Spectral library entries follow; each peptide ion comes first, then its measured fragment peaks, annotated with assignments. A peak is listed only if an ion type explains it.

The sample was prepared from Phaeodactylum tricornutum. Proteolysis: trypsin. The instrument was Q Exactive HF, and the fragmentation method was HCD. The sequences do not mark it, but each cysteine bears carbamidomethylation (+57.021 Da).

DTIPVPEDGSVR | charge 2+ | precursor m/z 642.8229
mz 955.484; I 99.1; id y(9)
mz 759.361; I 100.0; id y(7)
mz 533.266; I 53.0; id y(5)
mz 418.239; I 62.4; id y(4)
mz 380.184; I 45.1; id y(7)++
mz 312.155; I 24.6; id b(3)-H2O
mz 217.081; I 38.0; id b(2)
mz 199.070; I 21.1; id b(2)-H2O
mz 189.086; I 19.6; id a(2)
mz 175.119; I 91.8; id y(1)
mz 158.092; I 8.1; id y(1)-NH3
mz 102.055; I 10.3; id immonium E
Estimated confidence: firm

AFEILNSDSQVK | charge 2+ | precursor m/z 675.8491
mz 1003.537; I 12.6; id y(9)
mz 890.457; I 29.6; id y(8)
mz 777.373; I 32.0; id y(7)
mz 760.348; I 5.4; id y(7)-NH3
mz 663.332; I 18.5; id y(6)
mz 461.274; I 19.4; id y(4)
mz 348.155; I 44.7; id b(3)
mz 341.218; I 28.1; id internal-ILN
mz 277.118; I 8.1; id internal-FE
mz 246.180; I 5.1; id y(2)
mz 243.134; I 10.8; id internal-EI
mz 228.133; I 15.4; id internal-LN
mz 227.175; I 20.3; id internal-IL
mz 219.113; I 85.7; id b(2)
mz 216.097; I 12.2; id internal-SQ
mz 215.139; I 23.4; id internal-EI-CO
mz 199.180; I 54.3; id internal-IL-CO
mz 191.118; I 85.3; id a(2)
mz 147.113; I 39.8; id y(1)
mz 130.086; I 28.4; id y(1)-NH3
mz 129.102; I 74.2; id y(1)-H2O
mz 120.081; I 100.0; id immonium F
mz 102.055; I 13.4; id immonium E
mz 101.071; I 18.5; id immonium Q
Estimated confidence: firm

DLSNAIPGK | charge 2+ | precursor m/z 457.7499
mz 414.269; I 7.4; id y(4)
mz 301.187; I 100.0; id y(3)
mz 283.175; I 7.3; id y(3)-H2O
mz 273.119; I 25.6; id internal-SNA
mz 229.117; I 8.9; id b(2)
mz 204.134; I 36.9; id y(2)
mz 201.123; I 88.8; id a(2)
mz 186.123; I 11.0; id y(2)-H2O
mz 147.113; I 64.5; id y(1)
mz 130.086; I 36.0; id y(1)-NH3
mz 129.102; I 58.3; id y(1)-H2O
Estimated confidence: firm

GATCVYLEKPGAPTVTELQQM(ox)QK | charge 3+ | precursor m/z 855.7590
mz 1318.683; I 19.8; id y(11)
mz 1022.497; I 11.4; id b(9)
mz 1021.510; I 12.7; id y(8)
mz 957.502; I 26.3; id y(17)++
mz 920.440; I 10.3; id y(7)
mz 876.397; I 15.2; id b(8)-H2O
mz 791.398; I 27.4; id y(6)
mz 678.321; I 13.3; id y(5)
mz 550.261; I 9.6; id y(4)
mz 422.203; I 12.4; id y(3)
mz 258.145; I 31.8; id y(2)-NH3
mz 230.115; I 10.7; id b(3)
mz 226.117; I 23.7; id internal-PGA
mz 212.103; I 9.8; id b(3)-H2O
mz 147.112; I 12.5; id y(1)
mz 136.076; I 46.3; id immonium Y
mz 133.043; I 28.5; id immonium C(cam)
mz 129.102; I 100.0; id y(1)-H2O
mz 129.066; I 12.2; id b(2)
mz 101.071; I 8.8; id a(2)
Estimated confidence: firm